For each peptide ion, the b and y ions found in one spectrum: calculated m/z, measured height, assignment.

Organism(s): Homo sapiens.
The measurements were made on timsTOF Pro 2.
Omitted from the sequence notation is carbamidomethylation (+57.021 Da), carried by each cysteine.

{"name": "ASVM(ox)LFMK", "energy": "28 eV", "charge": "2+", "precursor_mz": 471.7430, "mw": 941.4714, "ms2": [[278.153, 694, "y2"], [425.222, 432, "y3"], [538.306, 999, "y4"], [685.341, 539, "y5"], [784.410, 509, "y6"], [871.442, 296, "y7"]]}

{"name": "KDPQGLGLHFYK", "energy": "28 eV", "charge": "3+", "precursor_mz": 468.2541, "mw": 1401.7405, "ms2": [[310.176, 199, "y2"], [457.245, 247, "y3"], [469.241, 495, "b4"], [526.262, 529, "b5"], [547.293, 630, "b10(2+)"], [580.317, 786, "y10(2+)"], [594.303, 999, "y4"], [637.830, 655, "y11(2+)"], [639.346, 257, "b6"], [696.367, 291, "b7"], [707.388, 335, "y5"], [764.409, 490, "y6"], [809.452, 335, "b8"], [877.493, 310, "y7"], [934.515, 519, "y8"], [946.510, 495, "b9"], [1062.573, 490, "y9"]]}

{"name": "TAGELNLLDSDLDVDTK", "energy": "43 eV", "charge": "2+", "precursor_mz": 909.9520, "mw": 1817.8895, "ms2": [[230.114, 722, "b3"], [359.156, 411, "b4"], [577.283, 268, "y5"], [586.283, 401, "b6"], [690.367, 435, "y6"], [699.367, 999, "b7"], [892.426, 421, "y8"], [927.478, 330, "b9"], [1007.453, 311, "y9"], [1120.537, 339, "y10"], [1242.621, 196, "b12"], [1646.812, 120, "y15"]]}

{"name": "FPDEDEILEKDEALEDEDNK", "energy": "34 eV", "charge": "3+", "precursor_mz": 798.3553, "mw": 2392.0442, "ms2": [[620.252, 884, "y5"], [653.294, 838, "y11(2+)"], [766.344, 983, "b13(2+)"], [846.352, 553, "b7"], [887.407, 776, "b15(2+)"], [933.416, 353, "y8"], [944.920, 461, "b16(2+)"], [952.934, 761, "y16(2+)"], [959.436, 876, "b8"], [1066.955, 983, "b18(2+)"], [1074.969, 738, "y18(2+)"], [1123.977, 999, "b19(2+)"]]}

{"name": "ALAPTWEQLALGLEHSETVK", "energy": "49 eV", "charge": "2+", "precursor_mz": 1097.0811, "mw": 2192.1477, "ms2": [[256.166, 748, "b3"], [347.229, 682, "y3"], [454.266, 393, "b5"], [476.271, 300, "y4"], [563.304, 486, "y5"], [640.345, 426, "b6"], [700.362, 595, "y6"], [769.388, 944, "b7"], [829.405, 999, "y7"], [897.446, 764, "b8"], [942.489, 710, "y8"], [999.511, 273, "y9"], [1010.531, 830, "b9"], [1081.568, 142, "b10"], [1112.595, 901, "y10"], [1183.632, 180, "y11"], [1194.652, 355, "b11"], [1251.673, 202, "b12"], [1296.716, 393, "y12"], [1424.774, 999, "y13"], [1493.800, 55, "b14"], [1553.817, 475, "y14"], [1630.859, 497, "b15"]]}

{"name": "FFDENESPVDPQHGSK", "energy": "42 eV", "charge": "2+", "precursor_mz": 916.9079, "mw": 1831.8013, "ms2": [[291.166, 999, "y3"], [428.225, 869, "y4"], [653.337, 753, "y6"], [768.363, 739, "y7"], [782.299, 545, "b6"], [1051.517, 564, "y10"], [1065.452, 597, "b9"], [1180.559, 928, "y11"], [1294.602, 376, "y12"], [1542.650, 169, "b13"]]}